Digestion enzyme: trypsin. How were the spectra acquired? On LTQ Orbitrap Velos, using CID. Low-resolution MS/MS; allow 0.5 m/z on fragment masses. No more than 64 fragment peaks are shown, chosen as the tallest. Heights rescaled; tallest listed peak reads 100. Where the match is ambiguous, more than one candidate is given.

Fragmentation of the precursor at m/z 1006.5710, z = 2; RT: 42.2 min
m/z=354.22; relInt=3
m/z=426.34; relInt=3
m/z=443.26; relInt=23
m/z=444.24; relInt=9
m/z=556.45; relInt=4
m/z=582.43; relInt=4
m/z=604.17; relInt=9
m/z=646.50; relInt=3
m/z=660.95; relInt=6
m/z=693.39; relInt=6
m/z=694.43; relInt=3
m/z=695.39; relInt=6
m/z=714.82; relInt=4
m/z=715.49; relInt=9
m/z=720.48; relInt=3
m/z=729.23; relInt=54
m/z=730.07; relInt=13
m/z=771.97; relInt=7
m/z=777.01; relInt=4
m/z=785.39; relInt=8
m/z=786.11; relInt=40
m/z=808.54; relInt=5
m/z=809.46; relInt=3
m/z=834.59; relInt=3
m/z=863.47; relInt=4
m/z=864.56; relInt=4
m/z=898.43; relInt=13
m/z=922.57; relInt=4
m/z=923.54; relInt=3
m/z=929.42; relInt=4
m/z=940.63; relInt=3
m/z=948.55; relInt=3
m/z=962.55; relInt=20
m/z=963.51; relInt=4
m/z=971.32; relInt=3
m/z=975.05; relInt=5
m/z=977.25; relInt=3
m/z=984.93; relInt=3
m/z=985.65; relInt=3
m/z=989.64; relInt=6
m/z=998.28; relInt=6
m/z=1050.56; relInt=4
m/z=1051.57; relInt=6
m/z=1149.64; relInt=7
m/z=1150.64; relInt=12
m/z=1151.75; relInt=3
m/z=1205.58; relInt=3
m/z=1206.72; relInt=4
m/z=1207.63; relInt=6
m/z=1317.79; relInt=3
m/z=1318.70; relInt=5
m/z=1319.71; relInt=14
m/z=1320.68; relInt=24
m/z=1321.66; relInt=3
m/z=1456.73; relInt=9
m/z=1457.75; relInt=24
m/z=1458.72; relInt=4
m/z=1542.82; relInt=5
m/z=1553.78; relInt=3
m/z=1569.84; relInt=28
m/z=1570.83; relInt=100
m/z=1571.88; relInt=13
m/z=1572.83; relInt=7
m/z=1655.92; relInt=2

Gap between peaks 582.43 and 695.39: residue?
The interval measures 112.96 and matches leucine or isoleucine (L/I), residue mass 113.08.

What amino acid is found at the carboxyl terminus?
The residue is alanine (A).

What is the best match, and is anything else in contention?
  (tmt)-QSHILNQVGIHIPQQA | 0.99

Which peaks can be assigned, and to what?
729.23 b11^2
1569.84 b12
443.26 y4
962.55 y9
1319.71 b10
444.24 y4 13C
604.17 b9^2
1456.73 b11
785.39 b12^2
1149.64 b8
693.39 y6
695.39 b4
808.54 b5
863.47 y8
963.51 y9 13C
1050.56 b7
922.57 b6
1206.72 b9
582.43 b3
809.46 b5 13C
1317.79 y12
694.43 y6 13C
923.54 b6 13C